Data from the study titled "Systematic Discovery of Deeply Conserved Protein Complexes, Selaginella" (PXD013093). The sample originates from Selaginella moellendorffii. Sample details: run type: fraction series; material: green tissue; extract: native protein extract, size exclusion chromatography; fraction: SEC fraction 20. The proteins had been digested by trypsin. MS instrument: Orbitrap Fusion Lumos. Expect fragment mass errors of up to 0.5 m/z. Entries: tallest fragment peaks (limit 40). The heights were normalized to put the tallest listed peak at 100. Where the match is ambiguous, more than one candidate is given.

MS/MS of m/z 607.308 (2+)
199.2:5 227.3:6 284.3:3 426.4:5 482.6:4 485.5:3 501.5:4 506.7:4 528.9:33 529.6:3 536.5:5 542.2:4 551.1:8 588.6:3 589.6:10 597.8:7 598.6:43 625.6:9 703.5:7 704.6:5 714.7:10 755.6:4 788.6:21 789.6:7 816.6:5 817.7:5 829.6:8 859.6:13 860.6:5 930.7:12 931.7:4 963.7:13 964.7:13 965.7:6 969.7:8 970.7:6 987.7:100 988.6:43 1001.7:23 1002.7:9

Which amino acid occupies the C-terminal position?
K (lysine).

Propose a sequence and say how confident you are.
IIGTDSDFFAK
Conf.: 0.99
Alternatives: nothing close

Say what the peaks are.
987.7 y(9)+, 598.6 precursor-H2O++, 988.6 y(9)+ 13C, 930.7 y(8)+, 714.7 y(6)+, 551.1 y(10)++, 829.6 y(7)+, 969.7 y(9)-H2O+, 227.3 b(2)+, 931.7 y(8)+ 13C, 482.6 b(5)-H2O+, 284.3 b(3)+

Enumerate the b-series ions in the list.
b2 and b3.

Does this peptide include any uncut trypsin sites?
No site was missed.